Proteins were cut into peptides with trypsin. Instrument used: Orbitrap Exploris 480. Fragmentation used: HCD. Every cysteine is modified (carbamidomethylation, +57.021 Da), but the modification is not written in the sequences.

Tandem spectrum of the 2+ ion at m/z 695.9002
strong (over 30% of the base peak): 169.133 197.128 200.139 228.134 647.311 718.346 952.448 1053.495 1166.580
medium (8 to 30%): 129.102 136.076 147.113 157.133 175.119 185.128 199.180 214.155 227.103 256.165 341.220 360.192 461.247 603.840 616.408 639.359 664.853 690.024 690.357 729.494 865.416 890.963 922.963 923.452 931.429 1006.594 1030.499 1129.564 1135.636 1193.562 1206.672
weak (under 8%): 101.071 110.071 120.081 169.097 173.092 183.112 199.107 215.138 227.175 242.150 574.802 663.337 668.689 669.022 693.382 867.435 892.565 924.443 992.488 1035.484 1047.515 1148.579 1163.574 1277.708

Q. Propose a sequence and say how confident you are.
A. IAAENYILDKLK
Confidence in the match: 0.99

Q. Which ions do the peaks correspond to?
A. 129.102 (y1-H2O), 136.076 (imm. Y), 147.113 (y1), 157.133 (a2), 185.128 (b2), 256.165 (b3), 603.840 (y10 2+), 616.408 (y5), 639.359 (y11 2+), 729.494 (y6), 1006.594 (y8), 1135.636 (y9), 1206.672 (y10), 1277.708 (y11)

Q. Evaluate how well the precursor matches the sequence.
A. Expected m/z 695.9007; deviation -0.7 ppm.